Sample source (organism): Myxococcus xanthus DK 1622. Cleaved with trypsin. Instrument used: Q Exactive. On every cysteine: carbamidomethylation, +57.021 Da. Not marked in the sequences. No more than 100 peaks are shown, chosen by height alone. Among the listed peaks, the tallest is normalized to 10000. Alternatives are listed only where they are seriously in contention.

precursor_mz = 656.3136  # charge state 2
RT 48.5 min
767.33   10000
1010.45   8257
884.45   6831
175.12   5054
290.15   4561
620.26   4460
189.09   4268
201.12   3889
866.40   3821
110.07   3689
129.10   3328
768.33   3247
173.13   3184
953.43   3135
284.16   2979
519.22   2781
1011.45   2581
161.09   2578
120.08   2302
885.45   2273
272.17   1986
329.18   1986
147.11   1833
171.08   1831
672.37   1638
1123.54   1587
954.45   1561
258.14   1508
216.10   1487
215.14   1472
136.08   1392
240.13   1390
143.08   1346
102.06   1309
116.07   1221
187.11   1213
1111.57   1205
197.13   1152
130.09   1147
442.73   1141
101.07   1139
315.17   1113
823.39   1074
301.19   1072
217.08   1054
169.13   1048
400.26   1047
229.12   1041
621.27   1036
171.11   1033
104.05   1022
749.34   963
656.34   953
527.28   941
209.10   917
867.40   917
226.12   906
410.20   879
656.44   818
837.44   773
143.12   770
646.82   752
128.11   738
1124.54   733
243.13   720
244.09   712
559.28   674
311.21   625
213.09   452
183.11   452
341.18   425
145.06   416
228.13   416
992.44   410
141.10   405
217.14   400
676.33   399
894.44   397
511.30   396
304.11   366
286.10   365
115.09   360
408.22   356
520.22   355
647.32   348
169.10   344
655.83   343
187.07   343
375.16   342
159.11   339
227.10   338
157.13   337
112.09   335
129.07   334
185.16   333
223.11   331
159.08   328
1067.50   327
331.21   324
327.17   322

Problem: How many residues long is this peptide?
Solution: The peptide is 13 residues long.

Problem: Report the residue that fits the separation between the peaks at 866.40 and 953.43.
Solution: Observed difference: 87.03. Matching residue: serine (S). Residue mass: 87.03.

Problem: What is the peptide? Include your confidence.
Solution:
#1 TSLGSVFTGGDDR: 0.99

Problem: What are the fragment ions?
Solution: immonium R-NH3 (112.09), immonium F (120.08), int LG-CO (143.12), int GS (145.06), int TG (159.08), int SV-CO (159.11), a2 (161.09), int SV-H2O (169.10), b2-H2O (171.08), int LG (171.11), int SL-CO (173.13), y1 (175.12), int SL-H2O (183.11), int SV (187.11), b2 (189.09), int SL (201.12), int TGG (216.10), int SLG-H2O (240.13), int SLG (258.14), b3-H2O (284.16), y2 (290.15), b4-H2O (341.18), y7-H2O²⁺ (375.16), y5 (519.22), y5 iso1 (520.22), b6-H2O (527.28), y6 (620.26), y6 iso1 (621.27), y7 (767.33), y7 iso1 (768.33), y8 (866.40), y8 iso1 (867.40), y9 (953.43), y9 iso1 (954.45), y10-H2O (992.44), y10 (1010.45), y10 iso1 (1011.45), y11 (1123.54), y11 iso1 (1124.54)

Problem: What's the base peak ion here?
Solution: You are looking at y7 at m/z 767.33, which corresponds to the last 7 residues (FTGGDDR), charge 1+.

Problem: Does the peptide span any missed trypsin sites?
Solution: Zero.

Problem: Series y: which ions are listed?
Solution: y1, y2, y5, y6, y7, y8, y9, y10 and y11.

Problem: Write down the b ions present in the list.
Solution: b2.